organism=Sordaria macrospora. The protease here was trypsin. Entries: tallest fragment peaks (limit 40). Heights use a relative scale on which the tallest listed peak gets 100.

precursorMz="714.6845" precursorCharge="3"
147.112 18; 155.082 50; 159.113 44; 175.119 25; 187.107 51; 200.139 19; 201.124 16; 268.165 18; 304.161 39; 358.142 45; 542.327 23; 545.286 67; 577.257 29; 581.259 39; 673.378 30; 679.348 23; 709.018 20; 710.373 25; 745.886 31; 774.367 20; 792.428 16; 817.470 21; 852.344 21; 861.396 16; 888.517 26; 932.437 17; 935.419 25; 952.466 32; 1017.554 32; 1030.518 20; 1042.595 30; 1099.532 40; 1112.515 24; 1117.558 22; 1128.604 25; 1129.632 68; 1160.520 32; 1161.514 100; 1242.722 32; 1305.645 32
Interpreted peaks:
175.119 → y1 +R
545.286 → y4 +PIC(+57.02)
673.378 → y5 +K
1030.518 → y8 +DEI
1117.558 → y9 +S
1112.515 → b10
358.142 → b3-17
200.139 → a2
709.018 → parent-17^3
Assignment: QVM(+15.99)MFSATLSDEIKPIC(+57.02)R
Est. probability: 80%
Runners-up: QVMM(+15.99)FSATLSDEIKPIC(+57.02)R, 10%
Localization is not certain.
Protein: ATP-dependent RNA helicase SUB2 (SMACR_05233, A0A8S8ZT97) | Taxon: Sordaria macrospora